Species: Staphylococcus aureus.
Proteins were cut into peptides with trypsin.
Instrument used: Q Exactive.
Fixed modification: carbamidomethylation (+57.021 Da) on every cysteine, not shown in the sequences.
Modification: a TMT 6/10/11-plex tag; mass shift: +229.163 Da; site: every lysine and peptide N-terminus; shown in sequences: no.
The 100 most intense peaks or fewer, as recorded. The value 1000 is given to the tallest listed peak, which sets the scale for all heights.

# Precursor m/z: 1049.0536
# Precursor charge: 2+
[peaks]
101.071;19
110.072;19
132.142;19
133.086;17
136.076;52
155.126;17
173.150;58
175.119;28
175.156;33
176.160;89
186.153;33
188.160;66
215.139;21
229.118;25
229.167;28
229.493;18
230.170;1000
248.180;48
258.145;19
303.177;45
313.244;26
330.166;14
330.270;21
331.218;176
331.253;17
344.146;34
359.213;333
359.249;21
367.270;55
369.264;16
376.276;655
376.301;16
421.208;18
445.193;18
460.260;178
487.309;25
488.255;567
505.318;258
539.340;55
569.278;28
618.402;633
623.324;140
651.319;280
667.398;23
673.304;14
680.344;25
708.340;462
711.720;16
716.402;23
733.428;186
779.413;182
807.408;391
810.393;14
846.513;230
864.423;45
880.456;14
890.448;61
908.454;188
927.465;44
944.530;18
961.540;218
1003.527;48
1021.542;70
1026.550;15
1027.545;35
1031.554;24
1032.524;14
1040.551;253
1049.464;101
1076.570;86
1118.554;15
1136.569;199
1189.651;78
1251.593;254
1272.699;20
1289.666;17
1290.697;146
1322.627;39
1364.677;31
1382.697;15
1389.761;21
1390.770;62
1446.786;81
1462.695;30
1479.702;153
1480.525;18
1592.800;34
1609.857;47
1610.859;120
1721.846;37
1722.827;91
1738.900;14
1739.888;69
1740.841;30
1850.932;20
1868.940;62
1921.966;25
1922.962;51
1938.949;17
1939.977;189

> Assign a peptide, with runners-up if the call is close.
EEYGVTLDDIDLEK - near certain, 99%

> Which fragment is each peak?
{"376.276": "y1", "505.318": "y2", "618.402": "y3", "733.428": "y4", "846.513": "y5", "961.540": "y6", "1076.570": "y7", "1189.651": "y8", "1290.697": "y9", "1389.761": "y10", "1446.786": "y11", "1609.857": "y12", "1738.900": "y13", "359.213": "b1", "488.255": "b2", "651.319": "b3", "708.340": "b4", "807.408": "b5", "908.454": "b6", "1021.542": "b7", "1136.569": "b8", "1251.593": "b9", "1364.677": "b10", "1479.702": "b11", "1592.800": "b12", "1721.846": "b13", "359.249": "y1-NH3", "487.309": "y2-H2O", "716.402": "y4-NH3", "1272.699": "y9-H2O", "890.448": "b6-H2O", "1003.527": "b7-H2O", "1118.554": "b8-H2O", "331.218": "a1", "460.260": "a2", "623.324": "a3", "680.344": "a4", "779.413": "a5", "880.456": "a6", "215.139": "internal TL", "229.118": "internal LD", "258.145": "internal GVT", "330.166": "internal TLD", "344.146": "internal LDD", "421.208": "internal YGVT", "445.193": "internal TLDD", "136.076": "immonium Y", "230.170": "tag ion"}

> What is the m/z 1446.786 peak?
The peak at m/z 1446.786 comes from y11, that is, the last 11 residues (GVTLDDIDLEK), charge 1+.

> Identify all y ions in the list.
y1, y2, y3, y4, y5, y6, y7, y8, y9, y10, y11, y12 and y13.

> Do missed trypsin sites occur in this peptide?
No missed cleavages.